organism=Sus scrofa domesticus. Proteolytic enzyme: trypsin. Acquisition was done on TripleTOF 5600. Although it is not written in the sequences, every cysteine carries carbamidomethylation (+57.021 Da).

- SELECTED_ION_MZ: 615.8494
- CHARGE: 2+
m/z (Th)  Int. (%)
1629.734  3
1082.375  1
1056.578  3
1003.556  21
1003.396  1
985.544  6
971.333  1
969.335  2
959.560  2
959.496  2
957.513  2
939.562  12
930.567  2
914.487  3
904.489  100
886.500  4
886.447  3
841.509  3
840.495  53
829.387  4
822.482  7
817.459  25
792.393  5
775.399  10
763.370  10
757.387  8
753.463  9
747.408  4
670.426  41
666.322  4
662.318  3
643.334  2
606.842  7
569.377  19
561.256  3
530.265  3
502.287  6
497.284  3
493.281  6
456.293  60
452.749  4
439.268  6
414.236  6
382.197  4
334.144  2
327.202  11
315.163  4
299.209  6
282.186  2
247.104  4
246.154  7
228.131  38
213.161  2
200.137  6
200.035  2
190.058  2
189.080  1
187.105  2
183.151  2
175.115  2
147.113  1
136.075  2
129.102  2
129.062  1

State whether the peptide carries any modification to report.
Yep: oxidation on M6.

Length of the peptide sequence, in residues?
A total of 12 residues.

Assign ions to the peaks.
175.115 y1; 200.137 a3; 213.161 internal-IV; 228.131 b3; 246.154 y2; 299.209 a4; 327.202 b4; 334.144 internal-VSM(+15.99); 414.236 b5; 439.268 y4-NH3; 452.749 y8^2; 456.293 y4; 493.281 y9-H2O^2; 502.287 y9^2; 569.377 y5; 606.842 precursor-H2O^2; 662.318 b7; 670.426 y6; 747.408 a8; 753.463 y7-CH4SO; 757.387 b8-H2O; 775.399 b8; 817.459 y7; 840.495 y8-CH4SO; 904.489 y8; 939.562 y9-CH4SO; 985.544 b10; 1003.556 y9; 1056.578 b11

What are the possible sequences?
GGIVSM(+15.99)TLPIAR [near certain]

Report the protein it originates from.
3-hydroxyacyl-CoA dehydrogenase type-2 (HSD17B10, A0A8D1WB63), residues 205 to 216.

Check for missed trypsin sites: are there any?
None present.